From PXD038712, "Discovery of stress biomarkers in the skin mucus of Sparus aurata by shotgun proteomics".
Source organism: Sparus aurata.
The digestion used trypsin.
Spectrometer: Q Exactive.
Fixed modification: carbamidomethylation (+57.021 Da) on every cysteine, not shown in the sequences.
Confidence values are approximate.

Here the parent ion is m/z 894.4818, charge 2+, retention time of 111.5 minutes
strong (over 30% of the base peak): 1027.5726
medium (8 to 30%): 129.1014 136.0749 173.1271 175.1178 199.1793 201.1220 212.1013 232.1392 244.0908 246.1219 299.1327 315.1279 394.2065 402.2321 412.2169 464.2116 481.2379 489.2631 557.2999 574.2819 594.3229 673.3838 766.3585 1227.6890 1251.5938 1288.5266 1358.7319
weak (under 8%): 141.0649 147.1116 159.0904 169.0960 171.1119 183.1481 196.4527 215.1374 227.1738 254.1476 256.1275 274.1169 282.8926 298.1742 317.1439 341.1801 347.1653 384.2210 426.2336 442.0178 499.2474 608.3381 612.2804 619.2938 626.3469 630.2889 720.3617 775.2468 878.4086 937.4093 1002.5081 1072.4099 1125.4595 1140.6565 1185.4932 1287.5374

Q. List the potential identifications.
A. GTASIMSIPASVAISPSAK
Reliability: 99%

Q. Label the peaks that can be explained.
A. y1-H2O (129.1014) | b2-H2O (141.0649) | y1 (147.1116) | int PA (169.0960) | int VA (171.1119) | y2-NH3 (201.1220) | b3-H2O (212.1013) | int PAS (256.1275) | int SIP (298.1742) | b4-H2O (299.1327) | b4 (317.1439) | y4-H2O (384.2210) | y4 (402.2321) | b5-H2O (412.2169) | int PASVA (426.2336) | y5 (489.2631) | b7-H2O (630.2889) | y7 (673.3838) | y11 (1027.5726) | y12 (1140.6565) | y13 (1227.6890) | y14 (1358.7319)

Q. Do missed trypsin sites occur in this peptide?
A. Zero.

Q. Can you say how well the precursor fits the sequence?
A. From the calculated m/z, 894.4822, an error of -0.5 ppm follows.